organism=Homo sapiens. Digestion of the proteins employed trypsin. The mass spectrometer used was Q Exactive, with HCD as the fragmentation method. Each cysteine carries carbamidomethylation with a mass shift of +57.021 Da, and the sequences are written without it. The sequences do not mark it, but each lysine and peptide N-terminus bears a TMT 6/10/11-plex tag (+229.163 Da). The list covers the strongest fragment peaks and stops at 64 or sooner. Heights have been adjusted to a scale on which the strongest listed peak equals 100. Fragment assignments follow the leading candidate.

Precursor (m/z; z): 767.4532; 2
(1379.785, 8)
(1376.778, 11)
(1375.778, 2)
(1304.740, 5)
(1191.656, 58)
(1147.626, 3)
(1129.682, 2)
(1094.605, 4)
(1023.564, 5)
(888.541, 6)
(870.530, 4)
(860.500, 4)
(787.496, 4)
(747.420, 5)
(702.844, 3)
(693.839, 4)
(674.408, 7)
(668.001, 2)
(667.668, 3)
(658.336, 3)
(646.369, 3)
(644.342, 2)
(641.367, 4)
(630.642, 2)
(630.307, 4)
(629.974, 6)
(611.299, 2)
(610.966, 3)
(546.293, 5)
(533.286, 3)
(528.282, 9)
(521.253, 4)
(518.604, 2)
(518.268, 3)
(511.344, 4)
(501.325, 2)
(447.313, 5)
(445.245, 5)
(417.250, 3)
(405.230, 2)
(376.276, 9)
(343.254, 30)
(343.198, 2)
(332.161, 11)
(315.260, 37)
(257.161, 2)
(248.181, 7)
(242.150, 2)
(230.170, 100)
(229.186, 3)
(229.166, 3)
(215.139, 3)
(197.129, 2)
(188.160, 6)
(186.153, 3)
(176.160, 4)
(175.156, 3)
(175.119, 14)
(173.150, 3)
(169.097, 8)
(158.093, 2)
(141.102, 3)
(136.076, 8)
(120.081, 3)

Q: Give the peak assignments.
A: y1 +R = 175.12 | y3 +MV = 405.23 | y4 +Q = 533.29 | y5 +I = 646.37 | y6 +T = 747.42 | y7 +L = 860.50 | y8 +Y = 1023.56 | y9 +A = 1094.61 | y10 +P = 1191.66 | b1 +L = 343.25 | b3 +PA = 511.34 | b4 +Y = 674.41 | b5 +L = 787.50 | b6 +T = 888.54 | b8 +IQ = 1129.68 | y1-NH3 = 158.09 | y2-NH3 = 257.16 | b6-H2O = 870.53 | a1 = 315.26 | internal PA-CO = 141.10 | internal PA = 169.10 | internal LT-H2O = 197.13 | internal LT = 215.14 | internal IQ = 242.15 | internal PAY = 332.16 | internal TIQ = 343.20 | internal PAYL = 445.25 | internal PAYLT = 546.29 | imm Y = 136.08 | intact tag = 230.17

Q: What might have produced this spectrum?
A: LPAYLTIQMVR, almost certain